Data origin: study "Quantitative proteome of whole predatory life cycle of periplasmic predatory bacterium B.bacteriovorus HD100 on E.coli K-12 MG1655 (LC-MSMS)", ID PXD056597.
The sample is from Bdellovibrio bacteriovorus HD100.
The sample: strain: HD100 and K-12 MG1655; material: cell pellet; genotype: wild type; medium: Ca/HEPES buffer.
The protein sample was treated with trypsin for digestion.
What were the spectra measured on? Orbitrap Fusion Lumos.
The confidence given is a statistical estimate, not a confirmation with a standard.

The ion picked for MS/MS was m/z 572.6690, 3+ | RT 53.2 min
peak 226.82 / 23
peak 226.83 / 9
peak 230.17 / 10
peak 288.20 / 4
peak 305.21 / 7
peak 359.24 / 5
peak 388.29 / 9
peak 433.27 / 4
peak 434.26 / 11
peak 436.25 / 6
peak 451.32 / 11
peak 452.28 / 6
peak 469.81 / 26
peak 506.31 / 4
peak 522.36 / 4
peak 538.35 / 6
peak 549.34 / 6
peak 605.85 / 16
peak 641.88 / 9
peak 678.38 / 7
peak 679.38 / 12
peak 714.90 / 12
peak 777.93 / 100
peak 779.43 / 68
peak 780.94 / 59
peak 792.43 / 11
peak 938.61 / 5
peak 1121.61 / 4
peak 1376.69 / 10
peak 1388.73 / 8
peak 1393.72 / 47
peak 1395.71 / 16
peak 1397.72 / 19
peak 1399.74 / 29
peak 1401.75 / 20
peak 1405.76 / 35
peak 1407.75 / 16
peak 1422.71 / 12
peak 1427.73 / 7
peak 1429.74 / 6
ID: [TMTpro]-ETQDK[TMTpro]FALR
Assignment confidence: near certain, 99%
Molecular formula: C64[13C]14H128N16[15N]4O22
Theoretical neutral mass: 1714.9863 Da
Share of listed intensity explained: 17%
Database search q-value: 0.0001
Protein: Acetyl-CoA acyltransferase (Bd1835, Q6MM13)
Location: 210-218
Organism: Bdellovibrio bacteriovorus
Measured neutral mass: 1714.985 Da
Residues whose order the peaks leave open: T2-D4, L8-R9
Fragment assignments:
288.20	y2
359.24	y3
506.31	y4
938.61	y5
469.81	y5²⁺
641.88	y8²⁺
434.26	b1
605.85	b5²⁺
679.38	b6²⁺
714.90	b7²⁺
305.21	cleaved tag